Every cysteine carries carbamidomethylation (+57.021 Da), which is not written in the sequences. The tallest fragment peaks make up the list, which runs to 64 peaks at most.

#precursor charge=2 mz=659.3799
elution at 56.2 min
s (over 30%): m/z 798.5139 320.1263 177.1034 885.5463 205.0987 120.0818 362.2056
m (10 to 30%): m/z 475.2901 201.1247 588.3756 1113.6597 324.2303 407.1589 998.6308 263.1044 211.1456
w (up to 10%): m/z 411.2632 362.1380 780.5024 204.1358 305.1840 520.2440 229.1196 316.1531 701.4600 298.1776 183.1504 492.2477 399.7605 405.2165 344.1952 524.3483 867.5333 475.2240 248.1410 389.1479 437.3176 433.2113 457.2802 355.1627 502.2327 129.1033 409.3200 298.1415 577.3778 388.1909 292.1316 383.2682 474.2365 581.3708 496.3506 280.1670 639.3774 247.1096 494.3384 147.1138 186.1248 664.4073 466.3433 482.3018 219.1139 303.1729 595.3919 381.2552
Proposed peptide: GFDLSPLLLGTGK - 99%
Modifications: none | Formula: C61H100N14O18 | Theoretical neutral mass: 1316.7340 Da | Intensity explained: 89% | Cleavages seen: 11 of 12 | Protein match: Arylsulfatase A (ARSA, P15289) | Species: Homo sapiens | Neutral mass: 1316.745 Da
Peak identities: imm F (120.0818) | y1-H2O (129.1033) | y1 (147.1138) | a2 (177.1034) | internal-PL-CO (183.1504) | y2-H2O (186.1248) | internal-LS (201.1247) | y2 (204.1358) | b2 (205.0987) | internal-PL (211.1456) | internal-DL (229.1196) | internal-FD (263.1044) | internal-LSP-H2O (280.1670) | a3 (292.1316) | internal-DLS-H2O (298.1415) | internal-LSP (298.1776) | y3 (305.1840) | internal-DLS (316.1531) | b3 (320.1263) | internal-PLL (324.2303) | y4-H2O (344.1952) | y4 (362.2056) | y8++ (399.7605) | a4 (405.2165) | internal-LSPL (411.2632) | b4 (433.2113) | internal-PLLL (437.3176) | y5-H2O (457.2802) | y5 (475.2901) | a5 (492.2477) | internal-PLLLG (494.3384) | b5-H2O (502.2327) | b5 (520.2440) | y6 (588.3756) | y7 (701.4600) | y8-H2O (780.5024) | y8 (798.5139) | y9-H2O (867.5333) | y9 (885.5463) | y10 (998.6308) | y11 (1113.6597)

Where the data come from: organism=Homo sapiens. Acquired with HCD fragmentation.